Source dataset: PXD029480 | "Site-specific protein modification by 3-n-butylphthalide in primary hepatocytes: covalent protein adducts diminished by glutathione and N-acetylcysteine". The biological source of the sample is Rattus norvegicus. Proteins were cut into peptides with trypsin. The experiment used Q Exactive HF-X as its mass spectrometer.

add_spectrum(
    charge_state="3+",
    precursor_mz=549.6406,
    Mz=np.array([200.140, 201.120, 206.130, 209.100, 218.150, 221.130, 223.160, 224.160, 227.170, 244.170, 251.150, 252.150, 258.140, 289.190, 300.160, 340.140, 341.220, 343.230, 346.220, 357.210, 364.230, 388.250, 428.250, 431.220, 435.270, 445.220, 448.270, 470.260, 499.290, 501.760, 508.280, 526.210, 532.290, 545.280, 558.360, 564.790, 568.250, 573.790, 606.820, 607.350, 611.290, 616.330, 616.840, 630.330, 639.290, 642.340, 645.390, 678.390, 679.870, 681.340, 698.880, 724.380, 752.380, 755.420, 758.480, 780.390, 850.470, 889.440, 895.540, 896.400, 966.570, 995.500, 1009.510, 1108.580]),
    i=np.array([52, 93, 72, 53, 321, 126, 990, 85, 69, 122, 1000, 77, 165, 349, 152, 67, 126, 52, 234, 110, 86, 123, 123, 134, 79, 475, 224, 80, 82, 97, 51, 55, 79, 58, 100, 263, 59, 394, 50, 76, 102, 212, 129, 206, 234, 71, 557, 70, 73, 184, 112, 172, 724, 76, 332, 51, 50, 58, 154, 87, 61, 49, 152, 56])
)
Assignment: HLLADMAHISGLVAAK
Estimated probability: 0.99
Other candidates: none
Calculated mass: 1645.8974 Da | Precursor mass error: +1.6 ppm | Explained intensity: 65% | Bond coverage: 13 of 15 | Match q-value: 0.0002 | Measured neutral mass: 1645.900 Da | Termini: one end was not made by the enzyme
Marked peaks: 251.150 is b2 | 752.380 is b7 | 645.390 is y7 | 445.220 is b8^2+ | 573.790 is b11^2+ | 289.190 is y3 | 758.480 is y8 | 218.150 is y2 | 564.790 is b11-18^2+ | 346.220 is b3-18 | 448.270 is y9^2+ | 630.330 is b12^2+ | 681.340 is b6 | 724.380 is a7 | 895.540 is y9 | 341.220 is internal GLVA | 388.250 is y4 | 698.880 is y14^2+ | 357.210 is internal SGLV | 558.360 is y6 | 501.760 is b9^2+ | 201.120 is y2-17 | 364.230 is b3 | 532.290 is b5-18 | 435.270 is b4 | 755.420 is y15^2+ | 679.870 is b13^2+ | 642.340 is y13^2+ | 340.140 is internal MAH | 966.570 is y10 | 889.440 is b8 | 545.280 is b10^2+ | 200.140 is y2-18 | 606.820 is y12^2+